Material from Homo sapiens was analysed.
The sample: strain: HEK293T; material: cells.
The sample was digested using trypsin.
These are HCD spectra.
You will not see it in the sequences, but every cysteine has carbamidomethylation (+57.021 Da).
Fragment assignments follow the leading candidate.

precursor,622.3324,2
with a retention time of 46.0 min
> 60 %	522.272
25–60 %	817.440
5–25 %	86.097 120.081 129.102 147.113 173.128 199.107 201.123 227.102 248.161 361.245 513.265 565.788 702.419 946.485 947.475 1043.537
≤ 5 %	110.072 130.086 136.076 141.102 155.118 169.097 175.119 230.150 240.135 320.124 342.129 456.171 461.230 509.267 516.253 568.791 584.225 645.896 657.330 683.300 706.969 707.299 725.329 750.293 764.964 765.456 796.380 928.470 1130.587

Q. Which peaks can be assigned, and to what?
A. 147.113 = y1 | 248.161 = y2 | 361.245 = y3 | 702.419 = y6 | 817.440 = y7 | 946.485 = y8 | 1043.537 = y9 | 522.272 = y9(2+) | 565.788 = y10(2+) | 201.123 = b2 | 129.102 = y1-18 | 130.086 = y1-17 | 230.150 = y2-18 | 928.470 = y8-18 | 513.265 = y9-18(2+) | 173.128 = a2 | 199.107 = internal-PE-28 | 227.102 = internal-PE | 342.129 = internal-PEN(+0.98) | 456.171 = internal-PEN(+0.98)N | 683.300 = internal-PEN(+0.98)NQV | 86.097 = immonium L/I

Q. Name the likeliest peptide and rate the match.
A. LSPEN(+0.98)NQVLTK - 95%

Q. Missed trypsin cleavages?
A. None were missed.